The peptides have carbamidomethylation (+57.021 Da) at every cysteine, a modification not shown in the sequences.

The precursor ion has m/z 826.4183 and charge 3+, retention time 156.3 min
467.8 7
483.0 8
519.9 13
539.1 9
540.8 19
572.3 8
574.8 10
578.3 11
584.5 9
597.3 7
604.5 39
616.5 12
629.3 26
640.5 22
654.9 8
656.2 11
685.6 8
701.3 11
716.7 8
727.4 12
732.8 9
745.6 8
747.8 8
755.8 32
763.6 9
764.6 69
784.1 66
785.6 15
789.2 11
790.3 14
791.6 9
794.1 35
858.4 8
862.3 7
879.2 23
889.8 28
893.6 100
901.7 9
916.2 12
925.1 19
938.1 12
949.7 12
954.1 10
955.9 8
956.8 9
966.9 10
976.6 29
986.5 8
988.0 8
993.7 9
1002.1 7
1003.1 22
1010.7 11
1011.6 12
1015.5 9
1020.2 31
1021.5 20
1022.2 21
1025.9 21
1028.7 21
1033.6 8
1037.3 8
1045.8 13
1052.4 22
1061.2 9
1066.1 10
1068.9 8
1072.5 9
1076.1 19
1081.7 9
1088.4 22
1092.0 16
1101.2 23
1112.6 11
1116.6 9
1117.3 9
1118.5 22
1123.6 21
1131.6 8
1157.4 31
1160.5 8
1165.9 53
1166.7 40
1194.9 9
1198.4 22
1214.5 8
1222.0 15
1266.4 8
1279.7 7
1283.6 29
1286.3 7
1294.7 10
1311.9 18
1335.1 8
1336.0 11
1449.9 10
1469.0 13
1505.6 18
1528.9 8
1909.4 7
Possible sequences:
- LEVGMVGVNEGLISSVECPFGGVK (prob. 90%)
PTMs: only the fixed ones; Chemical formula: C108H177N27O35S2; Calculated monoisotopic mass: 2476.2342 Da; Matched intensity: 38%; Protein's organism: Bos taurus; Measured neutral mass: 2476.233 Da; Order not fixed by the main ion series: L1-E2, G4-V6, G7-V8, G11-L12, S14-V16, P19-G21
Labelled peaks: y8+ = 893.6 | y7+ = 764.6 | b16-H2O++ = 784.1 | b23++ = 1165.9 | y11+ = 1166.7 | y6+ = 604.5 | b23-H2O++ = 1157.4 | y22++ = 1118.5 | b21++ = 1088.4 | y12++ = 640.5 | b10+ = 1028.7 | y18++ = 925.1 | b13+ = 1311.9 | b8+ = 785.6 | y15++ = 790.3 | y18-H2O++ = 916.2 | b10-NH3+ = 1011.6 | b10-H2O+ = 1010.7 | y14+ = 1449.9 | b22++ = 1116.6 | y21++ = 1068.9 | y14-H2O++ = 716.7 | y12+ = 1279.7

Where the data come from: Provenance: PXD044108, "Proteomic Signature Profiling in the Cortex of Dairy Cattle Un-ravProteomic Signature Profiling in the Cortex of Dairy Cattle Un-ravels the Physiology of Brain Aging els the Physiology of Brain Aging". The origin of the sample is Bos taurus. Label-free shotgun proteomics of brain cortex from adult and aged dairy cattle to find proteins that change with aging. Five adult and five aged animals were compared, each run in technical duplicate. Experimental condition: material: brain cortex; health: healthy; treatment: aged (16-24 years). The enzyme used for digestion was trypsin. Instrument used: LTQ Orbitrap. Fragmentation used: CID. Fragment tolerance: 0.5 m/z.